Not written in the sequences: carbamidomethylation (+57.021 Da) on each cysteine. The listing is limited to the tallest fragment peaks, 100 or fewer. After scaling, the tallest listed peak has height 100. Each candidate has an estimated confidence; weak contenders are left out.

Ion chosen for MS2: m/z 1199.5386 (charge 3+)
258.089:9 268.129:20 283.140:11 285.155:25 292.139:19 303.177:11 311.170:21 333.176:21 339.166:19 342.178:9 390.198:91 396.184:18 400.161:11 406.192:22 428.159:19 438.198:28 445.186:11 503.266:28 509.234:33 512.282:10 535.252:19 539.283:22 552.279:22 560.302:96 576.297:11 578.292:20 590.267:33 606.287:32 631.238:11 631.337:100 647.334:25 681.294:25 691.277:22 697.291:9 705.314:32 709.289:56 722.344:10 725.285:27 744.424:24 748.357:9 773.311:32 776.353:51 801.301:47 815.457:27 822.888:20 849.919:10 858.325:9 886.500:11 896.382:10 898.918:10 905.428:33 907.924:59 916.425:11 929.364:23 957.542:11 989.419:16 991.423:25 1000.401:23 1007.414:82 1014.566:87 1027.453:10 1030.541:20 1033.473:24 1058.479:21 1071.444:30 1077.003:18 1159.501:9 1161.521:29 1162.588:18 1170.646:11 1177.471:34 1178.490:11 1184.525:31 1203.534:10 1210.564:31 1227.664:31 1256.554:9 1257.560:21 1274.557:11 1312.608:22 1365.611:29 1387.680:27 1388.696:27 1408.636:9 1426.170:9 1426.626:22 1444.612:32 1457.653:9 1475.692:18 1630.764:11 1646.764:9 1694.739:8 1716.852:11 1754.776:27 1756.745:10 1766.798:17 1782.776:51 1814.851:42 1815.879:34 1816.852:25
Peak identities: 333.176 y3 +GEK, 390.198 y4 +G, 560.302 y6 +GI, 631.337 y7 +A, 744.424 y8 +I, 815.457 y9 +A, 886.500 y10 +A, 957.542 y11 +A, 1014.566 y12 +G, 1170.646 y14 +GV, 1227.664 y15 +G, 1387.680 y16 +C, 822.888 y18^2 +PC, 1814.851 y20 +P(+15.99)G, 907.924 y20^2, 1077.003 y24^2, 1210.564 y27^2 +PP(+15.99)G, 709.289 b8, 1007.414 b11 +P(+15.99)GQ, 1177.471 b13 +P(+15.99)G, 1274.557 b14 +P, 1444.612 b16 +P(+15.99)G, 1782.776 b20, 898.918 y20-H2O^2, 691.277 b8-H2O, 989.419 b11-H2O, 681.294 a8, 1754.776 a20, 258.089 internal PC, 268.129 internal P(+15.99)GP, 285.155 internal GVGA, 292.139 internal PGH, 339.166 internal PP(+15.99)GA, 396.184 internal QP(+15.99)GP, 428.159 internal P(+15.99)GPC, 438.198 internal P(+15.99)GPP(+15.99)G, 509.234 internal P(+15.99)GPP(+15.99)GA, 535.252 internal P(+15.99)GPP(+15.99)GP, 590.267 internal PGHP(+15.99)GQ
Best hit: GSEGSPGHP(+15.99)GQP(+15.99)GPP(+15.99)GPP(+15.99)GAP(+15.99)GPCCGGVGAAAIAGIGGEK
Match probability: 35%
Alternative assignments: nothing close
Precursor neutral mass: 3595.594 Da

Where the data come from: Sample organism: Homo sapiens. Recorded for this sample: material: skin, inner arm (sun-protected). The protease here was trypsin. Acquired on LTQ Orbitrap Velos.